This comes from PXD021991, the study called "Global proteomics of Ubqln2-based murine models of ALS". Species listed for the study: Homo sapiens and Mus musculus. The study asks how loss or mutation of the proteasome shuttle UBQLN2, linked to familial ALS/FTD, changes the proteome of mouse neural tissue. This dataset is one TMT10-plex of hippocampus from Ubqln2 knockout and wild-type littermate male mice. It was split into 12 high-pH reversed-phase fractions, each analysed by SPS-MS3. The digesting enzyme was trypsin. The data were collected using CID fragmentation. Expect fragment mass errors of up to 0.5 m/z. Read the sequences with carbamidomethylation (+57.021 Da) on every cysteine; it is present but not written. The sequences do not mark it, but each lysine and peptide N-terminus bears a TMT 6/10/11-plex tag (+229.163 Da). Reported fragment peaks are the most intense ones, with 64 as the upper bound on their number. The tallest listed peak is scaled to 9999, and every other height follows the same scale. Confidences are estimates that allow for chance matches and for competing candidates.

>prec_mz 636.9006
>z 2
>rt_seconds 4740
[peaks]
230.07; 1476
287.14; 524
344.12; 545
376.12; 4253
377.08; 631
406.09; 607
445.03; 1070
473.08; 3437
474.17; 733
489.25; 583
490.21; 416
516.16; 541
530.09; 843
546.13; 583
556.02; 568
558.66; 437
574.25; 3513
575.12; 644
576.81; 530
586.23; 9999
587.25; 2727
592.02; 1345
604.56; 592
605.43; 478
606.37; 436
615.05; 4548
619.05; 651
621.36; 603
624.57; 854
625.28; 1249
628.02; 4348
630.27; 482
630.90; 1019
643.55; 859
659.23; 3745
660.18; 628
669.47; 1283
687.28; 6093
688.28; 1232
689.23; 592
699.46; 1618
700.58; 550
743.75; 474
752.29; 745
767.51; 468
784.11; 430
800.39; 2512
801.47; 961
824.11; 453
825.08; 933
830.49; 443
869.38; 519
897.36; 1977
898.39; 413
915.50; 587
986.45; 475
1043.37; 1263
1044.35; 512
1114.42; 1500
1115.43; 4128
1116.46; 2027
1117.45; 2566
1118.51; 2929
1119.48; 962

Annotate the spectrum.
y1 +K at 376.12; y2 +L at 489.25; y3 +P at 586.23; y4 +L at 699.46; y5 +T at 800.39; y7 +GE at 986.45; b1 +G at 287.14; b2 +G at 344.12; b3 +E at 473.08; b4 +T at 574.25; b5 +L at 687.28; b7 +PL at 897.36; a3 at 445.03; a4 at 546.13; a7 at 869.38; precursor-H2O^2 at 628.02; y1 M+1 at 377.08; b3 M+1 at 474.17; b4 M+1 at 575.12; y3 M+1 at 587.25; b5 M+1 at 688.28; y4 M+1 at 700.58; y5 M+1 at 801.47; b7 M+1 at 898.39

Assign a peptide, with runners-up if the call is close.
GGETLPLK
Confidence in the match: high

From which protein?
Nuclear receptor coactivator 7 (Ncoa7, Q6DFV7, Mus musculus), residues 583 to 590.

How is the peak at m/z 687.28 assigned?
The signal at m/z 687.28 is annotated b5: the first 5 residues (GGETL), charge 1+.

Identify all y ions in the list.
y1, y2, y3, y4, y5 and y7.